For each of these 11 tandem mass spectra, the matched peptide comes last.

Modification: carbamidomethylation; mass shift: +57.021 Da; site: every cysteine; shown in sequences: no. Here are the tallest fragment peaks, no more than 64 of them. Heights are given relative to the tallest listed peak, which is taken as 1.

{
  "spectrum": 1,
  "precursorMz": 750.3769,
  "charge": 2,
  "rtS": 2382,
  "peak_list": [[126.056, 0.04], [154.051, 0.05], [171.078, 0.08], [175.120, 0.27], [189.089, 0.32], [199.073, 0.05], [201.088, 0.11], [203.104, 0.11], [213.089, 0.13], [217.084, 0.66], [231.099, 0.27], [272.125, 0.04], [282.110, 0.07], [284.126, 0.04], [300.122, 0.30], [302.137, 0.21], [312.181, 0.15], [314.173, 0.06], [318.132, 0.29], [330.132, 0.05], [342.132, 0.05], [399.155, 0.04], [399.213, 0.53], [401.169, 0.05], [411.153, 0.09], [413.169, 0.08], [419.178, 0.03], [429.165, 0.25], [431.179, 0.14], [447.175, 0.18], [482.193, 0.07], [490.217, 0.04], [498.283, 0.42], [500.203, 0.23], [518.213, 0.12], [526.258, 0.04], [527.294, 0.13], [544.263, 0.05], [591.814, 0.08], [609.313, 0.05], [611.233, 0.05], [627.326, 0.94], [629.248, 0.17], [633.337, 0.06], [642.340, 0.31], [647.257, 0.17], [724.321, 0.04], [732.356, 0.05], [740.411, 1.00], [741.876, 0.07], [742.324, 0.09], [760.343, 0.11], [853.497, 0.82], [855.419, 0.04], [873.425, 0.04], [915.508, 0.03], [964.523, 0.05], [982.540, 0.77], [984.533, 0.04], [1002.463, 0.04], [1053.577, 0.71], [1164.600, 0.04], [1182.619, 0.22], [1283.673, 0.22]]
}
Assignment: SETEAELIEVSHR
Posterior probability: 99%
Precursor mass error: +8.6 ppm | Matched intensity: 90% | Protein match: Metallophosphoesterase 1 (MPPE1, Q53F39) | Measured neutral mass: 1498.739 Da
Assignments:
175.120  y1
189.089  a2
199.073  b2-H2O
201.088  internal-EA
203.104  internal-ET-CO
213.089  internal-ET-H2O
217.084  b2
231.099  internal-ET
284.126  internal-TEA-H2O
300.122  b3-H2O
302.137  internal-TEA
312.181  y2
314.173  internal-AEL
318.132  b3
330.132  internal-EAE
399.213  y3
419.178  a4
429.165  b4-H2O
431.179  internal-ETEA
447.175  b4
490.217  a5
498.283  y4
500.203  b5-H2O
518.213  b5
527.294  y9²⁺
591.814  y10²⁺
609.313  y5-H2O
627.326  y5
629.248  b6-H2O
633.337  y11-H2O²⁺
642.340  y11²⁺
647.257  b6
740.411  y6
760.343  b7
853.497  y7
855.419  b8-H2O
873.425  b8
964.523  y8-H2O
982.540  y8
1002.463  b9
1053.577  y9
1182.619  y10
1283.673  y11

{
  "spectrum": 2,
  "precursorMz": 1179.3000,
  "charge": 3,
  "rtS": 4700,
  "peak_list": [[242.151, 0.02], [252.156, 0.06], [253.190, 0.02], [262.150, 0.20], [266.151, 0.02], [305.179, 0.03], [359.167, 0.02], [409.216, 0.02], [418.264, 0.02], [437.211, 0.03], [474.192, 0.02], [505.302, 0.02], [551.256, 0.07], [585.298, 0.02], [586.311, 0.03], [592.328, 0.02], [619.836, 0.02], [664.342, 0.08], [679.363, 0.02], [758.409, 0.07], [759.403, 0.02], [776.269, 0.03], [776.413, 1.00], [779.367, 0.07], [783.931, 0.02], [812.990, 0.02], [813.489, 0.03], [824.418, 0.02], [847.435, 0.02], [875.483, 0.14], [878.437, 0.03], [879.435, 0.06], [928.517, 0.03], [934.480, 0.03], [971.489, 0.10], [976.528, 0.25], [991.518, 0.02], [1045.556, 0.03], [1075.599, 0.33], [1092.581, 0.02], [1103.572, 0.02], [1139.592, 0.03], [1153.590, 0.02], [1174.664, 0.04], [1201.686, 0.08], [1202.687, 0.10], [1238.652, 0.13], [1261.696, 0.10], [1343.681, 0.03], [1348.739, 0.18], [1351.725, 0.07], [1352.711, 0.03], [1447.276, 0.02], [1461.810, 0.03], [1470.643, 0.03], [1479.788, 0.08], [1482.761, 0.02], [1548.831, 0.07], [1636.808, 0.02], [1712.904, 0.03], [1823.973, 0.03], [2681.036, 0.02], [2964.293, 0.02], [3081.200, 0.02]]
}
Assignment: GALTSGVHTFPAVLQSSGLYSLSSVVTVPSSSLGTK selected as M+1
Posterior probability: 90%
Matched intensity: 68% | Protein match: Immunoglobulin heavy constant gamma 4 (IGHG4, P01861) | Measured neutral mass: 3534.878 Da (M+1 peak)
Assignments:
242.151  b3
305.179  y3
418.264  y4
505.302  y5
586.311  b7
592.328  y6
619.836  b13²⁺
679.363  y7
758.409  y8-H2O
759.403  y8-NH3
776.413  y8
783.931  b16²⁺
824.418  b9
847.435  b18-NH3²⁺
875.483  y9
971.489  b10
976.528  y10
1075.599  y11
1092.581  y22²⁺
1139.592  b12
1174.664  y12
1238.652  b13
1261.696  y13
1348.739  y14
1351.725  b14
1461.810  y15
1479.788  b15
1548.831  y16
1636.808  b17-NH3
1823.973  b19

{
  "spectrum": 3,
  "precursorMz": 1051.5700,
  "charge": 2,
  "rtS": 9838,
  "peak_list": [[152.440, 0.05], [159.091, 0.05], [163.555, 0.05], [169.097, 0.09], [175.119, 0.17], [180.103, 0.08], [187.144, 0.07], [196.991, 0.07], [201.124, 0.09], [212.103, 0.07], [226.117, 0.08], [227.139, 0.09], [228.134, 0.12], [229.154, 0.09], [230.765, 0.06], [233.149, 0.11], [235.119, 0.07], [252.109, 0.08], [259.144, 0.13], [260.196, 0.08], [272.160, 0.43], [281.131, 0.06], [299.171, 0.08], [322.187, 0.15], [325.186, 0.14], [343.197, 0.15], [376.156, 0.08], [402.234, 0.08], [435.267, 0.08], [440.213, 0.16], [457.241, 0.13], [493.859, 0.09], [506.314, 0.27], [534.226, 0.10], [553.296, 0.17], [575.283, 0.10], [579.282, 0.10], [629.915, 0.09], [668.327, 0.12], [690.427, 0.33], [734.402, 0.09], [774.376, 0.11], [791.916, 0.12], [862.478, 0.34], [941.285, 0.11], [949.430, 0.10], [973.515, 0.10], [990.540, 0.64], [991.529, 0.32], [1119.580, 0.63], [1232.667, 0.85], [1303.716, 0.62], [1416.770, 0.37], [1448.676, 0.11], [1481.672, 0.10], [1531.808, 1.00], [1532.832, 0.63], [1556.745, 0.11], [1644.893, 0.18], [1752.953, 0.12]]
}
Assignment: SALANIDLALEQGDALALFR selected as M+1
Posterior probability: 90%
Matched intensity: 59% | Protein match: Ras GTPase-activating-like protein IQGAP1 (IQGAP1, P46940) | Measured neutral mass: 2101.125 Da (M+1 peak)
Assignments:
175.119  y1
228.134  internal-NI
272.160  b3
299.171  internal-LAN
322.187  y2
325.186  b4-H2O
343.197  b4
435.267  y3
440.213  b5-NH3
457.241  b5
506.314  y4
553.296  b6-NH3
668.327  b7-NH3
690.427  y6
862.478  y8
973.515  y9-NH3
990.540  y9
1119.580  y10
1232.667  y11
1416.770  y13
1531.808  y14
1644.893  y15

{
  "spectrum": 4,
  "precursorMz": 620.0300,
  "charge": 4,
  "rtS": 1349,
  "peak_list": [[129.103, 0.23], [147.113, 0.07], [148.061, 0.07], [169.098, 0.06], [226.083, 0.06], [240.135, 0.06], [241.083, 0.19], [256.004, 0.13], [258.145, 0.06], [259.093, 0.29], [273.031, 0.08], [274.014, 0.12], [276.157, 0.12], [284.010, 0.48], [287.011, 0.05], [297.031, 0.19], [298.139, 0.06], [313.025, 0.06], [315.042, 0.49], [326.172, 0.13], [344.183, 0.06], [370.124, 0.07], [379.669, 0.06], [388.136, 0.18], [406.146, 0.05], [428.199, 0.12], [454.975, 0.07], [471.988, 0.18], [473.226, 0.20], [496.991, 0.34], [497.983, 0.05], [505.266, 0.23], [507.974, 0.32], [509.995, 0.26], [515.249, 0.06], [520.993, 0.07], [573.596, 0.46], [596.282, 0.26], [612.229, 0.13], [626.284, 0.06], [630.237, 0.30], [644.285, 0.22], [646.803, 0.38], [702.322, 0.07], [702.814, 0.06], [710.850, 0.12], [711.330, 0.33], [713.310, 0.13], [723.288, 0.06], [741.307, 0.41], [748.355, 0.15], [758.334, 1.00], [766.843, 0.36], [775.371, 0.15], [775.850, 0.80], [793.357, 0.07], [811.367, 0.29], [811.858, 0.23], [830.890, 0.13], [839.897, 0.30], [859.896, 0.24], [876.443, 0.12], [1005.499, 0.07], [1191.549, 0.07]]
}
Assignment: KQEEENPAEETGEEKQDTQEK selected as M+1
Posterior probability: 90%
Matched intensity: 59% | Protein match: Alpha-endosulfine (ENSA, O43768) | Measured neutral mass: 2476.091 Da (M+1 peak)
Assignments:
129.103  y1-H2O
147.113  y1
169.098  internal-PA
240.135  b2-NH3
241.083  internal-EE-H2O
258.145  y2-H2O
259.093  internal-EE
276.157  y2
298.139  internal-PAE
370.124  internal-EEE-H2O
379.669  b6²⁺
388.136  internal-EEE
428.199  b7²⁺
505.266  y4
515.249  b4
573.596  y15³⁺
596.282  y10²⁺
626.284  b5-H2O
644.285  b5
646.803  y11²⁺
702.322  y12-H2O²⁺
702.814  y12-NH3²⁺
711.330  y12²⁺
741.307  b6-NH3
748.355  y6
758.334  b6
766.843  y13-H2O²⁺
775.850  y13²⁺
811.367  y14²⁺
859.896  y15²⁺
876.443  y7
1005.499  y8
1191.549  y10

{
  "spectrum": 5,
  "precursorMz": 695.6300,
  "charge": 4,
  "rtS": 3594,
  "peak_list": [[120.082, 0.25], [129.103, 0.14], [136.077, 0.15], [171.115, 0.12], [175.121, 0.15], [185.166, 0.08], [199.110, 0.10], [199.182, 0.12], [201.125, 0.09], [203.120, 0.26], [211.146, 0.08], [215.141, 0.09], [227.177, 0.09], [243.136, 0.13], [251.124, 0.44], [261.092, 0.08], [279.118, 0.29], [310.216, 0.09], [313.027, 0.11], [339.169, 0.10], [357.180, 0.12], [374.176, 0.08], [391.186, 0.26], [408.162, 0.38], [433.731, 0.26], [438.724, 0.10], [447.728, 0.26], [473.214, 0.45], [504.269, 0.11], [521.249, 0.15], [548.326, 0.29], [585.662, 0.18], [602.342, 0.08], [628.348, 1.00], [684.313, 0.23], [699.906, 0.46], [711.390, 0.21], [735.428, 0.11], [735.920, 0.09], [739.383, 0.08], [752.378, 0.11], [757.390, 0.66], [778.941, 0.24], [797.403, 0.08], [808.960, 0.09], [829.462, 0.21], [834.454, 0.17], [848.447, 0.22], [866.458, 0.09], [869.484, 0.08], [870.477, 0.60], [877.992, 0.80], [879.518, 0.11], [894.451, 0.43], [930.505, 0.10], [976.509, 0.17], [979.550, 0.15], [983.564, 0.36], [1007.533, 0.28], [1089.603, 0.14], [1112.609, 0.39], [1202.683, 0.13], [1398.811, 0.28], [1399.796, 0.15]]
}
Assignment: SSRCGPGPLLPTSAPVLLQHYPLYR
Posterior probability: 99%
Precursor mass error: +9.7 ppm | Matched intensity: 30% | Protein match: Metallophosphoesterase 1 (MPPE1, Q53F39) | Measured neutral mass: 2778.491 Da
Assignments:
136.077  Y immonium
175.121  y1
310.216  internal-PVL
357.180  internal-PTSA
504.269  b10-H2O²⁺
548.326  y4
585.662  y15³⁺
699.906  y11²⁺
711.390  y5
735.428  y12²⁺
778.941  y13²⁺
829.462  y14²⁺
848.447  y6
869.484  y15-NH3²⁺
877.992  y15²⁺
976.509  y7
1089.603  y8
1202.683  y9
1398.811  y11

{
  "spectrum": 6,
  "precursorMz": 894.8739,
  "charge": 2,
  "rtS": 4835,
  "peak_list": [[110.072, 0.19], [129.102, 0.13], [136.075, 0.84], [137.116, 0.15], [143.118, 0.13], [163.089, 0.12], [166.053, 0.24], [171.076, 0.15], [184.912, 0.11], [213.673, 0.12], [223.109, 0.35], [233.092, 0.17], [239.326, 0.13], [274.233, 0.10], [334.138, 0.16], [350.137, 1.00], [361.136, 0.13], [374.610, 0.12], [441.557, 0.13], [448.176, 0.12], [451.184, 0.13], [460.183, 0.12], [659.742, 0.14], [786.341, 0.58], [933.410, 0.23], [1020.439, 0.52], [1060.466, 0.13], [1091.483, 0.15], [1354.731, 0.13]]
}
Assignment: YSTGSDSASFPHTTPSM[Oxidation]
Posterior probability: 90%
Precursor mass error: +1.3 ppm | Matched intensity: 70% | Protein match: Poly(rC)-binding protein 2 (PCBP2, Q15366) | Measured neutral mass: 1787.733 Da
Assignments:
110.072  H immonium
136.075  Y immonium
166.053  y1
223.109  a2
233.092  b2-H2O
334.138  b3-H2O
350.137  y3
361.136  internal-TGSD
451.184  y4
786.341  y7
933.410  y8
1020.439  y9
1091.483  y10

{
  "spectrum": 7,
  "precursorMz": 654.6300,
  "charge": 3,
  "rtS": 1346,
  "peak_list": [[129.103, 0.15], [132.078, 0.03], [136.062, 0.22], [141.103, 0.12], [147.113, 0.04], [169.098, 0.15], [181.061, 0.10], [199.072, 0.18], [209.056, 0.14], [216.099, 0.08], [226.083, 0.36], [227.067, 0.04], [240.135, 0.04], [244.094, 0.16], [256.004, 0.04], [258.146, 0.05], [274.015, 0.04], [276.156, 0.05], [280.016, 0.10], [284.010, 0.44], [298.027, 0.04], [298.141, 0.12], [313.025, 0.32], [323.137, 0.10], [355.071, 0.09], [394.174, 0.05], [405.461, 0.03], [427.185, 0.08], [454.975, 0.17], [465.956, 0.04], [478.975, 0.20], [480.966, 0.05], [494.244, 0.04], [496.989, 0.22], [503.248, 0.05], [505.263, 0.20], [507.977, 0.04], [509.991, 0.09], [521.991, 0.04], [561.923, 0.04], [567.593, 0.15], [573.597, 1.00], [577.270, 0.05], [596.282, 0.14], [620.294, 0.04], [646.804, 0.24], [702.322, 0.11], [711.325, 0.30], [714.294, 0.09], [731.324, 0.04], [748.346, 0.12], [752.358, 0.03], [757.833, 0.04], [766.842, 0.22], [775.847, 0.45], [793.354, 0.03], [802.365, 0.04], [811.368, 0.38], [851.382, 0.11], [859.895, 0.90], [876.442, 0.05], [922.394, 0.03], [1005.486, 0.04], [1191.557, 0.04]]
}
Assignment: ENPAEETGEEKQDTQEK
Posterior probability: 99%
Precursor mass error: +9.4 ppm | Matched intensity: 66% | Protein match: Alpha-endosulfine (ENSA, O43768) | Measured neutral mass: 1960.868 Da
Assignments:
129.103  y1-H2O
141.103  internal-PA-CO
147.113  y1
169.098  internal-PA
216.099  a2
226.083  b2-H2O
227.067  b2-NH3
244.094  b2
258.146  y2-H2O
276.156  y2
298.141  internal-PAE
323.137  b3-H2O
394.174  b4-H2O
427.185  internal-PAEE
494.244  y8-H2O²⁺
503.248  y8²⁺
505.263  y4
573.597  y15³⁺
596.282  y10²⁺
620.294  y5
646.804  y11²⁺
702.322  y12-H2O²⁺
711.325  y12²⁺
731.324  y6-NH3
748.346  y6
766.842  y13-H2O²⁺
775.847  y13²⁺
802.365  y14-H2O²⁺
811.368  y14²⁺
851.382  y15-NH3²⁺
859.895  y15²⁺
876.442  y7
1005.486  y8
1191.557  y10

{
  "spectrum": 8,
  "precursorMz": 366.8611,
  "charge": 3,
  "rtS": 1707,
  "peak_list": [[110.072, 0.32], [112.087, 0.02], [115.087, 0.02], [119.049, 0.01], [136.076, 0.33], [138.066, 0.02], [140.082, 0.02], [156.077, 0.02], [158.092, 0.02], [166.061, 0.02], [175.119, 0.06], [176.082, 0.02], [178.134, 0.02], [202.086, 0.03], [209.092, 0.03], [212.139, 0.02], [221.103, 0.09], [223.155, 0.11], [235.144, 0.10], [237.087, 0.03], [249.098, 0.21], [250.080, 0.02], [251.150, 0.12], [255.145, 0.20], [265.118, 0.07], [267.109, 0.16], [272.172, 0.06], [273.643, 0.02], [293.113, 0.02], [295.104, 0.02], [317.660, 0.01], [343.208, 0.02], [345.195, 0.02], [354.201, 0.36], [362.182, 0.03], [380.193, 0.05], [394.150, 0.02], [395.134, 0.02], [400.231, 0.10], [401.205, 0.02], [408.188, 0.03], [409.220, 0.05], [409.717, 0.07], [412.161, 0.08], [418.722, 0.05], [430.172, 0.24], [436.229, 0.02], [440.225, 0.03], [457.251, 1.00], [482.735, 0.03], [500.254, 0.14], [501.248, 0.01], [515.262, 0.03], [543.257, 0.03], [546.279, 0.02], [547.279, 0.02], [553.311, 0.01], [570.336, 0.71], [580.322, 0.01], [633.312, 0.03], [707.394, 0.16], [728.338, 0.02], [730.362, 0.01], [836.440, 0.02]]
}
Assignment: VYEHLGGAPR
Posterior probability: 99%
Precursor mass error: -0.3 ppm | Matched intensity: 86% | Protein match: Fibroblast growth factor 3 (FGF3, P11487) | Measured neutral mass: 1097.561 Da
Assignments:
110.072  H immonium
112.087  R-NH3 immonium
136.076  Y immonium
158.092  y1-NH3
175.119  y1
223.155  internal-HL-CO
235.144  a2
249.098  internal-EH-H2O
251.150  internal-HL
255.145  y2-NH3
265.118  internal-YE-CO
267.109  internal-EH
272.172  y2
293.113  internal-YE
343.208  y3
354.201  y7²⁺
362.182  internal-EHL-H2O
380.193  internal-EHL
400.231  y4
409.717  y8-H2O²⁺
412.161  internal-YEH-H2O
418.722  y8²⁺
430.172  internal-YEH
440.225  y5-NH3
457.251  y5
500.254  y9²⁺
543.257  internal-YEHL
553.311  y6-NH3
570.336  y6
707.394  y7
836.440  y8

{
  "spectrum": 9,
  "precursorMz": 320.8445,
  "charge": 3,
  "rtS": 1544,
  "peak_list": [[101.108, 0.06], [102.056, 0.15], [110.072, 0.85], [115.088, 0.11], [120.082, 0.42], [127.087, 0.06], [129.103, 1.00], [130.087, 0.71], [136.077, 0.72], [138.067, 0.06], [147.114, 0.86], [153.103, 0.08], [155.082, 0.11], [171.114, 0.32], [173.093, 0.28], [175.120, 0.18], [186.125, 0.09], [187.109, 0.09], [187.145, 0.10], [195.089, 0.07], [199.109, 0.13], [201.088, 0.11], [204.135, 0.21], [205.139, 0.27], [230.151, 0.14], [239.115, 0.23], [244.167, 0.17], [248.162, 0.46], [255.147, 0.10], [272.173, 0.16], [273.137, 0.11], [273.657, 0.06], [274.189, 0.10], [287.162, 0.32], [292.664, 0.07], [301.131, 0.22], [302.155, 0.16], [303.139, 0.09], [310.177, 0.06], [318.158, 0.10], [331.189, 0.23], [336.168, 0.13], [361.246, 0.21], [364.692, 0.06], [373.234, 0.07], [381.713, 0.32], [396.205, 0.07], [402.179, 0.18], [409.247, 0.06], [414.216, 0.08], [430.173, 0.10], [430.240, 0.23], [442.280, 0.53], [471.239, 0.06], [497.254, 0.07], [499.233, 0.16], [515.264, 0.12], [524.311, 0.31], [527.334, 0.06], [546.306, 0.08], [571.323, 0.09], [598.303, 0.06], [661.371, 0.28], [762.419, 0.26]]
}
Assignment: TPTHYLTK
Posterior probability: 99%
Precursor mass error: +4.2 ppm | Matched intensity: 65% | Protein match: Dolichyl-diphosphooligosaccharide--protein glycosyltransferase subunit 2 (RPN2, P04844) | Measured neutral mass: 959.512 Da
Assignments:
101.108  K immonium
110.072  H immonium
129.103  y1-H2O
130.087  y1-NH3
136.077  Y immonium
147.114  y1
171.114  a2
199.109  b2
230.151  y2-H2O
239.115  internal-TH
248.162  y2
273.137  internal-HY-CO
287.162  y7³⁺
301.131  internal-HY
318.158  internal-PTH-H2O
331.189  y5²⁺
336.168  internal-PTH
361.246  y3
381.713  y6²⁺
402.179  internal-THY
414.216  internal-HYL
430.240  y7²⁺
499.233  internal-PTHY
515.264  internal-THYL
524.311  y4
661.371  y5
762.419  y6

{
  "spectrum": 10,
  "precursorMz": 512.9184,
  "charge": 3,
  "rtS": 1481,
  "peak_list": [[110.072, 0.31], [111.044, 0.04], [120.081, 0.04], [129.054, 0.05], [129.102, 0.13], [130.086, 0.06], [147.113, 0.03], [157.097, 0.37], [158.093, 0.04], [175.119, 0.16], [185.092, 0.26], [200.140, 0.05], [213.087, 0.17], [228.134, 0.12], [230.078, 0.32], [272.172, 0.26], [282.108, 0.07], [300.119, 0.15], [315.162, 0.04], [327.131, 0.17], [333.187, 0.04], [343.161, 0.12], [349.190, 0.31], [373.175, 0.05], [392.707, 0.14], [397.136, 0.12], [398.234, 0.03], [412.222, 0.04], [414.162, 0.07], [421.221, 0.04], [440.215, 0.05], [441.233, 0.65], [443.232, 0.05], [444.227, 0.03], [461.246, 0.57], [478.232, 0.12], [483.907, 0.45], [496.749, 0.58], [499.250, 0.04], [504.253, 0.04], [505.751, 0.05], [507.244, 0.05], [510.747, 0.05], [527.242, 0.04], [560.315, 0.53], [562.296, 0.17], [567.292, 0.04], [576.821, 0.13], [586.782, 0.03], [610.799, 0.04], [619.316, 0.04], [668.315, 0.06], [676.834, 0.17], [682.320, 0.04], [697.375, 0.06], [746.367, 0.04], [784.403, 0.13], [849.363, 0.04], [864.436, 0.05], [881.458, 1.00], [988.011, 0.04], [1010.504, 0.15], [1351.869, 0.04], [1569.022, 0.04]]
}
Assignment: SPDNLEPSHVQASR
Posterior probability: 99%
Precursor mass error: +0.3 ppm | Matched intensity: 85% | Protein match: Fibroblast growth factor 3 (FGF3, P11487) | Measured neutral mass: 1535.733 Da
Assignments:
110.072  H immonium
157.097  a2
158.093  y1-NH3
175.119  y1
185.092  b2
200.140  internal-NL-CO
213.087  internal-PD
228.134  internal-NL
230.078  internal-DN
282.108  b3-H2O
300.119  b3
327.131  internal-PDN
333.187  y3
343.161  internal-DNL
349.190  y6²⁺
392.707  y7²⁺
397.136  b4-NH3
414.162  b4
421.221  internal-PSHV
440.215  internal-PDNL
441.233  y8²⁺
443.232  y4-H2O
461.246  y4
483.907  y13³⁺
496.749  y9-H2O²⁺
499.250  a5
505.751  y9²⁺
507.244  parent-NH3³⁺
527.242  b5
560.315  y5
562.296  y10²⁺
610.799  y11-NH3²⁺
619.316  y11²⁺
668.315  y12-NH3²⁺
676.834  y12²⁺
697.375  y6
784.403  y7
864.436  y8-NH3
881.458  y8
1010.504  y9

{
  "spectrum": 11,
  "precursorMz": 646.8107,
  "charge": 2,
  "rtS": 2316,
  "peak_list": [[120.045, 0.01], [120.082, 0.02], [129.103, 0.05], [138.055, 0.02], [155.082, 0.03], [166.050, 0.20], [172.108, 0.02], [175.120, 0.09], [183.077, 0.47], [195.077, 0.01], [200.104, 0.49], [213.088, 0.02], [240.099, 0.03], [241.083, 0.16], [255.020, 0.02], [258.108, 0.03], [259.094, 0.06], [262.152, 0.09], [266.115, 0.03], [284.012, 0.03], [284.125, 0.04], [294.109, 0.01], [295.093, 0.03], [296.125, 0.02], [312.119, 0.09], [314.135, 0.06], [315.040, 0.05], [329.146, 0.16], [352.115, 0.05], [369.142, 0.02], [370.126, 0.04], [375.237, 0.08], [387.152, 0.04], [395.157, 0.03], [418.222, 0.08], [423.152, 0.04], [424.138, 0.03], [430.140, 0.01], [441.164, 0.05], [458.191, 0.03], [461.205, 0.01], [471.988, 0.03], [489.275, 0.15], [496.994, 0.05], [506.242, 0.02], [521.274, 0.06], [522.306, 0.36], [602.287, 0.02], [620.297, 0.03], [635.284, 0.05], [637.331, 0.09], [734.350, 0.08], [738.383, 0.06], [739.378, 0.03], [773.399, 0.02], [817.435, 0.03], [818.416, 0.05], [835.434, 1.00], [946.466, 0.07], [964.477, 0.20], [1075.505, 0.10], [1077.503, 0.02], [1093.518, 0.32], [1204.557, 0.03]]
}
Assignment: AQEEPTDFLSR
Posterior probability: 99%
Precursor mass error: +1.9 ppm | Matched intensity: 76% | Protein match: Bcl-2-like protein 12 (BCL2L12, Q9HB09) | Measured neutral mass: 1291.607 Da
Assignments:
120.082  F immonium
172.108  a2
175.120  y1
183.077  b2-NH3
200.104  b2
240.099  internal-QE-H2O
241.083  internal-EE-H2O
258.108  internal-QE
259.094  internal-EE
262.152  y2
296.125  internal-PTD-H2O
312.119  b3-NH3
314.135  internal-PTD
329.146  b3
369.142  internal-QEE-H2O
375.237  y3
387.152  internal-QEE
418.222  y7²⁺
441.164  b4-NH3
458.191  b4
461.205  internal-PTDF
522.306  y4
602.287  y10-H2O²⁺
637.331  y5
738.383  y6
835.434  y7
946.466  y8-H2O
964.477  y8
1075.505  y9-H2O
1093.518  y9
1204.557  y10-NH3

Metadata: The sample was obtained from Homo sapiens. Precursor fragmentation: HCD.